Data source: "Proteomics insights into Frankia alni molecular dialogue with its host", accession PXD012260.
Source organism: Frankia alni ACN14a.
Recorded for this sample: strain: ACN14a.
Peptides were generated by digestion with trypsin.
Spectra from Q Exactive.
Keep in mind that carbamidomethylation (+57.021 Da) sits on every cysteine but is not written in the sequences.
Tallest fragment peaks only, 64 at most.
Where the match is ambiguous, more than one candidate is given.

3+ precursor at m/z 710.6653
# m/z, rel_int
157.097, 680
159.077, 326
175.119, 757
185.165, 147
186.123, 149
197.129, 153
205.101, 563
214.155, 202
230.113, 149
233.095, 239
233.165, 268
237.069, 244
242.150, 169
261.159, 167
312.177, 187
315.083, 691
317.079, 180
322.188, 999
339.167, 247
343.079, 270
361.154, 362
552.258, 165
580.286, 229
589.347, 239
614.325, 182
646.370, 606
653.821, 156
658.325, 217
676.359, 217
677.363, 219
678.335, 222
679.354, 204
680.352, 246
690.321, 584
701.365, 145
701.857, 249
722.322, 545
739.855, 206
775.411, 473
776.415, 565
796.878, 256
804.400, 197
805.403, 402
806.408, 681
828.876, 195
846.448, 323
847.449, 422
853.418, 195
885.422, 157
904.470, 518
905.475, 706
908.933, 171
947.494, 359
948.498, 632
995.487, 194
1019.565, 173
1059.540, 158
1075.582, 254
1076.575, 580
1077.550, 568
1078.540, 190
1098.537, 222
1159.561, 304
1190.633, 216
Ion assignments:
y_1: 175.119
y_12(2+): 722.322
y_14(2+): 828.876
y_15(2+): 885.422
b_2: 233.095
b_3: 361.154
y_5-CH4SO: 614.325
y_12-CH4SO(2+): 690.321
y_14-CH4SO(2+): 796.878
y_15-CH4SO(2+): 853.418
a_2: 205.101
Top hit: TMQLNVGGNM(+15.99)DFKNM(+15.99)LER [probable, 90%]
Mods: oxidation on M10 and oxidation on M15
Calculated monoisotopic mass: 2128.9704 Da
Mass error: +1.7 ppm
Matched intensity: 19%
Backbone bonds with an ion: 5 of 17
Organism: Frankia alni
Precursor neutral mass: 2128.974 Da
Order taken from the database: T1-M2, N5-V6, G7-E17